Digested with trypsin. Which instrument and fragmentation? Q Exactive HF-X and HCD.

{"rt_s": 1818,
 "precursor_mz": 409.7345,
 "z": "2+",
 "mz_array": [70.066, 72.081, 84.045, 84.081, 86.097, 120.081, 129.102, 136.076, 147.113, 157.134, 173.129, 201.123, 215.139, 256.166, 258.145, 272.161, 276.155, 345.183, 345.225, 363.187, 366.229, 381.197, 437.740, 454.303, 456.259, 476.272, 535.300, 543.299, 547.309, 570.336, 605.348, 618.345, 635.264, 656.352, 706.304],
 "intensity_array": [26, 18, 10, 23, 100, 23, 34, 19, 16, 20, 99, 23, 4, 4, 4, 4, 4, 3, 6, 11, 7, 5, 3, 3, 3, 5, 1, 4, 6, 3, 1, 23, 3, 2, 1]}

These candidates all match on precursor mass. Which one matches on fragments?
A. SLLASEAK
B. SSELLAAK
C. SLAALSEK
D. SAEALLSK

Answer: C
The number of matched b and y ions is 3 for A, 1 for B, 8 for C and 1 for D.

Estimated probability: 0.99
Ions assigned: y1 +K (147.11), y2 +E (276.16), y3 +S (363.19), y4 +L (476.27), y5 +A (547.31), y6 +A (618.35), b2 +SL (201.12), b3 +A (272.16), y1-H2O (129.10), y2-H2O (258.15), a2 (173.13), int(LAA) (256.17), immonium E-H2O (84.05), immonium K-NH3 (84.08), immonium L/I (86.10)